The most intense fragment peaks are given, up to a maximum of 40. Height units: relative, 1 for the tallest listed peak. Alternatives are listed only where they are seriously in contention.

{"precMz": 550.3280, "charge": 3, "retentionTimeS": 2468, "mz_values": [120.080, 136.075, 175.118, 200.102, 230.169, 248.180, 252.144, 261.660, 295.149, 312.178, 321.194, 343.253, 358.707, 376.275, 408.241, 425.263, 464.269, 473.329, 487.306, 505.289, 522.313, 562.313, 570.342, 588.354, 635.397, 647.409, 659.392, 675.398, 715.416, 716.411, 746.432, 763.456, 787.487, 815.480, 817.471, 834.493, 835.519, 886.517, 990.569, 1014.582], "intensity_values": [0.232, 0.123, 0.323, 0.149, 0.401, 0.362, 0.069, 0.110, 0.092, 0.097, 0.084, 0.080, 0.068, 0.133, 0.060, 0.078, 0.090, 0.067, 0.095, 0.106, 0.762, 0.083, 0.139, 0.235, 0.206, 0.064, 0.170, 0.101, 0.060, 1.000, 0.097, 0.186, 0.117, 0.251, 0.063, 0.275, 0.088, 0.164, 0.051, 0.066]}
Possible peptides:
  (tmt)-IGSTAGVAQLPLHR	very strong, 99%
Modifications: a TMT 6/10/11-plex tag on the N-terminus; Formula: C70[13C]4H126N21[15N]O20; Monoisotopic mass: 1647.9623 Da; Error: -0.1 ppm; Explained intensity: 75%; Observed mass: 1647.962 Da
Ion assignments: 175.118 = y_1 | 312.178 = y_2 | 425.263 = y_3 | 522.313 = y_4 | 261.660 = y_4^2 | 635.397 = y_5 | 763.456 = y_6 | 834.493 = y_7 | 343.253 = b_1 | 487.306 = b_3 | 588.354 = b_4 | 659.392 = b_5 | 716.411 = b_6 | 815.480 = b_7 | 886.517 = b_8 | 1014.582 = b_9 | 295.149 = y_2-17 | 505.289 = y_4-17 | 746.432 = y_6-17 | 817.471 = y_7-17 | 570.342 = b_4-18 | 787.487 = a_7 | 200.102 = int AQ | 230.169 = cleaved tag

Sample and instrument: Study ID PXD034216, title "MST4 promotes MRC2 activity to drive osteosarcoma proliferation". Taxonomy: Homo sapiens. Experimental condition: strain: SaOS-2; material: osteosarcoma cells; tmt mix: MST4 overexpression and empty vector control, three replicates each. Enzymatic digestion was performed using trypsin. Instrument: Orbitrap Fusion (fragmentation by HCD).